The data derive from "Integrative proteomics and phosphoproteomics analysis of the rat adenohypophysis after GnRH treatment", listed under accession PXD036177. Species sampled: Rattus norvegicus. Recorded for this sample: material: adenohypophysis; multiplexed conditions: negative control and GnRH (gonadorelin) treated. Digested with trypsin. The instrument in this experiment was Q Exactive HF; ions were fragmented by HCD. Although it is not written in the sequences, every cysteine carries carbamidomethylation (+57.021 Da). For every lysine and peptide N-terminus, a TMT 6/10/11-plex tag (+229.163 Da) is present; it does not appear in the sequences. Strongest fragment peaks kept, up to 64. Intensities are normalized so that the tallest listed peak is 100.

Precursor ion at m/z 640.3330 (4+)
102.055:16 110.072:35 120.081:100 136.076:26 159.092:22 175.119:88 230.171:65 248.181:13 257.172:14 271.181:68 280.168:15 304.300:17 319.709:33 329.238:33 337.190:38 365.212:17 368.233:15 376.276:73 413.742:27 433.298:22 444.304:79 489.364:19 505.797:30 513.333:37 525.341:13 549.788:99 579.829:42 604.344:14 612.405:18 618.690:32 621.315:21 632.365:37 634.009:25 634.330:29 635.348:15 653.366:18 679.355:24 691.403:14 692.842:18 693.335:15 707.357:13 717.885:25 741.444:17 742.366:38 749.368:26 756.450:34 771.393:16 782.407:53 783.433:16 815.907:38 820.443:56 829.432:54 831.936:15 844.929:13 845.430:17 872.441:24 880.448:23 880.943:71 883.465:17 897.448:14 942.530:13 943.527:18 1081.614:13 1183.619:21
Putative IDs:
- EKNEQAFEEVFQNANFR 99%
Formula: C108[13C]8H174N28[15N]2O35 | Precursor error: +2.4 ppm | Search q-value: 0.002 | Protein match: Replication protein A subunit (Rpa1, A0A0G2KAT3) | Organism: Rattus norvegicus | Residues whose order the peaks leave open: E1-A6, N13-F16
Fragment assignments:
m/z 175.119: y1 +R
m/z 621.315: y5
m/z 749.368: y6 +Q
m/z 579.829: b6²⁺
m/z 653.366: b7²⁺ +F
m/z 717.885: b8²⁺ +E
m/z 782.407: b9²⁺ +E
m/z 831.936: b10²⁺ +V
m/z 942.530: b4-NH3
m/z 102.055: immonium E
m/z 120.081: immonium F
m/z 230.171: intact tag